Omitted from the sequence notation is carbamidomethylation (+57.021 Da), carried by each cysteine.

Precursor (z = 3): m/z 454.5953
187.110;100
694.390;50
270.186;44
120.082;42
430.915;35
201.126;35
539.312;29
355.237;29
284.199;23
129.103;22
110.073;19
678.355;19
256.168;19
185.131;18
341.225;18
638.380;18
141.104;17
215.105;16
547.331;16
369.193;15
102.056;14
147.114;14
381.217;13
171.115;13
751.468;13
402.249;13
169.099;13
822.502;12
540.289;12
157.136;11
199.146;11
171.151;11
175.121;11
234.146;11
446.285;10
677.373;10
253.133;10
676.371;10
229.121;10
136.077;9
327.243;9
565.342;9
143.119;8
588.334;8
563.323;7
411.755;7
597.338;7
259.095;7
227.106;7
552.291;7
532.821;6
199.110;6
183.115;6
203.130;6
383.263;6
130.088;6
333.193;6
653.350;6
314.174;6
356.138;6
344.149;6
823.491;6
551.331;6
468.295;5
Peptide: APEELALVHNLR, probability 0.99
Modifications: none
Calculated mass: 1360.7463 Da
Share of listed intensity explained: 24%
Cleavages seen: 10 of 11
From protein: Small ribosomal subunit protein mS29 (DAP3, P51398)
Precursor neutral mass: 1360.764 Da
Annotated peaks:
187.110;100 ?
694.390;50 ?
270.186;44 ?
120.082;42 ?
430.915;35 y(11)^3
201.126;35 ?
539.312;29 y(4)
355.237;29 ?
284.199;23 ?
129.103;22 ?
110.073;19 imm. H
678.355;19 ?
256.168;19 ?
185.131;18 ?
341.225;18 ?
638.380;18 y(5)
141.104;17 a(2)
215.105;16 ?
547.331;16 ?
369.193;15 ?
102.056;14 imm. E
147.114;14 ?
381.217;13 ?
171.115;13 ?
751.468;13 y(6)
402.249;13 y(3)
169.099;13 b(2)
822.502;12 y(7)
540.289;12 ?
157.136;11 ?
199.146;11 ?
171.151;11 ?
175.121;11 y(1)
234.146;11 ?
446.285;10 ?
677.373;10 ?
253.133;10 ?
676.371;10 ?
229.121;10 ?
136.077;9 ?
327.243;9 ?
565.342;9 ?
143.119;8 ?
588.334;8 y(10)-18^2
563.323;7 ?
411.755;7 y(7)^2
597.338;7 y(10)^2
259.095;7 ?
227.106;7 ?
552.291;7 ?
532.821;6 y(9)^2
199.110;6 ?
183.115;6 ?
203.130;6 ?
383.263;6 ?
130.088;6 ?
333.193;6 ?
653.350;6 ?
314.174;6 ?
356.138;6 ?
344.149;6 ?
823.491;6 ?
551.331;6 ?
468.295;5 y(8)^2

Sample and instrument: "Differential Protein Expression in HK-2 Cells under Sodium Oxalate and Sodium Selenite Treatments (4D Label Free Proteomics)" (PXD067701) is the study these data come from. The origin of the sample is Homo sapiens. Sample details: strain: HK-2; material: cells; treatment: sodium oxalate. Proteins were cut into peptides with trypsin. Instrument = Q Exactive; fragmentation = HCD.